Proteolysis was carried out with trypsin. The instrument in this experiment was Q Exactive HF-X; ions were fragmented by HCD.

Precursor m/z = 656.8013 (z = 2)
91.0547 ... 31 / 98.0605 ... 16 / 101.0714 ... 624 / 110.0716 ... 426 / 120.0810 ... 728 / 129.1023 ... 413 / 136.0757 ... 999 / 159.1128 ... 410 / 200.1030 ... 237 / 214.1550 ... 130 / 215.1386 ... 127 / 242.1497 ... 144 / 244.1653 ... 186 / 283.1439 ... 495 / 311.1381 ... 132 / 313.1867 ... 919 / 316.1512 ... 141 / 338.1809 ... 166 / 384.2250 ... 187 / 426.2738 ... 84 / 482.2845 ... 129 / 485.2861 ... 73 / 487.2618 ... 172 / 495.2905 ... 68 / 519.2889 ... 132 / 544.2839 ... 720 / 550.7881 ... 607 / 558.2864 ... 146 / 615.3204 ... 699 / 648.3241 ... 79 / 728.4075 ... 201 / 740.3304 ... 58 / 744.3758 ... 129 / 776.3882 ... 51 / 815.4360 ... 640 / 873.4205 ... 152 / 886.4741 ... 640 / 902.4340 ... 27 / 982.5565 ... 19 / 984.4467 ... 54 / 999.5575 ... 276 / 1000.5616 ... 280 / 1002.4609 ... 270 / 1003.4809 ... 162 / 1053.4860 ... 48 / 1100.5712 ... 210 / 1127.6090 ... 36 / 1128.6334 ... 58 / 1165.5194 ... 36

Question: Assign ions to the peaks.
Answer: 482.2845 -> y4, 744.3758 -> y6 +FD, 873.4205 -> y7 +E, 1002.4609 -> y8 +E, 1165.5194 -> y9 +Y, 311.1381 -> b2 +FY, 984.4467 -> y8-H2O, 283.1439 -> a2, 110.0716 -> imm H, 120.0810 -> imm F, 136.0757 -> imm Y

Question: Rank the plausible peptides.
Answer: FYEEFDIHGR
Match confidence: secure, 99%
Runners-up: none found
Looks chimeric with: IAQLASIAGPQSR, 2+, precursor 656.37. Ions: 313.1867 -> b3, 487.2618 -> y4, 544.2839 -> y5, 615.3204 -> y6, 728.4075 -> y7, 815.4360 -> y8, 886.4741 -> y9, 999.5575 -> y10, 1127.6090 -> y11